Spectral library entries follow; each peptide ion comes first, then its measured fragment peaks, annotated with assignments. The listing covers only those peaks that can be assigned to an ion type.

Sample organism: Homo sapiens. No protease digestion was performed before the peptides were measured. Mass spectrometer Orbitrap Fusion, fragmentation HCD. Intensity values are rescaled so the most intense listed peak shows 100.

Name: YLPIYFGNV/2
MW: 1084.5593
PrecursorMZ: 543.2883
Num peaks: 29
86.097 91 imm L/I
87.056 9 imm N
118.087 32 y1
120.081 46 imm F
136.076 100 imm Y
172.073 13 internal GN
183.150 45 internal LP-CO
205.099 5 internal FG
211.146 39 internal LP
232.131 11 y2
249.162 72 a2
277.157 42 b2
283.146 13 internal YF-CO
289.153 14 y3
311.141 9 internal YF
374.210 37 b3
436.223 23 y4
459.300 6 a4
487.295 16 b4
521.280 15 internal PIYF
582.262 6 y5-NH3
599.287 22 y5
650.361 22 b5
692.347 10 internal PIYFGN
792.401 7 y7-NH3
797.430 25 b6
809.425 53 y7
854.453 5 b7
968.493 16 b8
Probability correct: 0.99

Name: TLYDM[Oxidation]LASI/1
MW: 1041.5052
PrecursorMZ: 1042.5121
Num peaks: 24
187.144 79 a2
215.138 46 b2
332.163 22 internal M[Oxidation]LA
376.153 33 internal DM[Oxidation]L
392.181 18 internal LYD
426.133 74 internal YDM[Oxidation]
447.190 18 internal DM[Oxidation]LA
475.216 15 b4-H2O
493.230 24 b4
539.218 18 internal LYDM[Oxidation]
622.254 40 b5-H2O
640.265 37 b5
689.350 30 b6-CH4SO
725.353 23 a6
735.337 25 b6-H2O
753.348 39 b6
760.387 30 b7-CH4SO
806.374 36 b7-H2O
824.386 100 b7
828.379 11 y7
893.407 25 b8-H2O
911.418 68 b8
978.510 14 parent-CH4SO
1024.503 33 parent-H2O
Probability correct: 0.99

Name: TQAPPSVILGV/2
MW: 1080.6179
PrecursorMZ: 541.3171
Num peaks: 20
84.044 7 imm Q-NH3
86.096 100 imm L/I
101.071 6 imm Q
118.086 9 y1
175.108 14 y2
230.114 10 b2
282.145 6 internal PPS
288.192 14 y3
301.151 5 b3
381.214 10 internal PPSV
401.276 3 y4
494.297 6 internal PPSVI
532.311 4 parent-H2O++
653.362 4 a7
663.346 6 b7-H2O
681.357 35 b7
777.419 3 b8-NH3
781.482 4 y8
794.440 39 b8
907.525 7 b9
Probability correct: 0.99

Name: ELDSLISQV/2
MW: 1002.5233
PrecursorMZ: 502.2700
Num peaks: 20
84.044 25 imm E-H2O
86.096 100 imm L/I
101.071 16 imm Q
118.086 31 y1
215.139 8 a2
225.124 9 b2-H2O
228.135 22 y2-H2O
229.119 21 y2-NH3
243.134 5 b2
246.145 11 y2
316.151 20 y3-NH3
333.178 21 y3
340.151 6 b3-H2O
427.183 11 b4-H2O
446.262 5 y4
540.268 11 b5-H2O
558.278 11 b5
653.351 7 b6-H2O
671.362 20 b6
886.451 8 b8
Probability correct: 0.99